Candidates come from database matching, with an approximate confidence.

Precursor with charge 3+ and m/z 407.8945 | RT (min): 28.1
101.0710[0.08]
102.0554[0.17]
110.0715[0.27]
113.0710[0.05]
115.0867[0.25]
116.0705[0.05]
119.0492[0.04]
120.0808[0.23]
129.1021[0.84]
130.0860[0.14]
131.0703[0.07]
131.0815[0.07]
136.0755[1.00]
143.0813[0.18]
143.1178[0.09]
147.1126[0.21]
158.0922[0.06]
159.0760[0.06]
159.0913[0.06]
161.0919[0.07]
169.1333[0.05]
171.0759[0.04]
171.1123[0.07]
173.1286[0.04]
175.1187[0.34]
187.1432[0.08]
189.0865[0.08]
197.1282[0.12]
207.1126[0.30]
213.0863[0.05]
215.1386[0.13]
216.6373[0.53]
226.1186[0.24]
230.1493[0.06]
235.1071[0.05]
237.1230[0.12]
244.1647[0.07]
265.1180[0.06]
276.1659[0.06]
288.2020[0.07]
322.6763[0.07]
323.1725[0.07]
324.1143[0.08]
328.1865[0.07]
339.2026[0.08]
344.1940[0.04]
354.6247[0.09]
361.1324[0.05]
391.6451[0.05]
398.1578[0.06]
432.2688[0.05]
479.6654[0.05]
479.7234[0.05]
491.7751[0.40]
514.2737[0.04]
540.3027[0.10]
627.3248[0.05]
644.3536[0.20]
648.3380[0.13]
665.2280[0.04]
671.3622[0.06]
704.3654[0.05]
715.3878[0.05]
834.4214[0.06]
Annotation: 175.1187 = y1 | 432.2688 = y3 | 216.6373 = y3^2+ | 644.3536 = y5 | 322.6763 = y5^2+ | 491.7751 = y8^2+ | 328.1865 = y8^3+ | 540.3027 = y9^2+ | 143.0813 = b2 | 158.0922 = y1-NH3 | 627.3248 = y5-NH3 | 115.0867 = a2 | 323.1725 = internal-PPQ | 339.2026 = internal-PQI | 648.3380 = internal-PPQIPD | 101.0710 = Imm-Q
Rank 1: AAPPQIPDTRR 99%
Precursor mass error: -0.7 ppm
Bond coverage: 5 of 10
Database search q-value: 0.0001
Measured neutral mass: 1220.662 Da

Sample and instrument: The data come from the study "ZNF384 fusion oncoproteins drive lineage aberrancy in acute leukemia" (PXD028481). Source organism: Homo sapiens. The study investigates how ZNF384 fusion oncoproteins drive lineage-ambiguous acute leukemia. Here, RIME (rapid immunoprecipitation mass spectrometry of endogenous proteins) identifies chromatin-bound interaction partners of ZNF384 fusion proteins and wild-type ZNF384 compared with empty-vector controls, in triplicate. The sample: extract: RIME chromatin immunoprecipitation. Protease for the digest: trypsin. MS/MS on Q Exactive, fragmentation by HCD.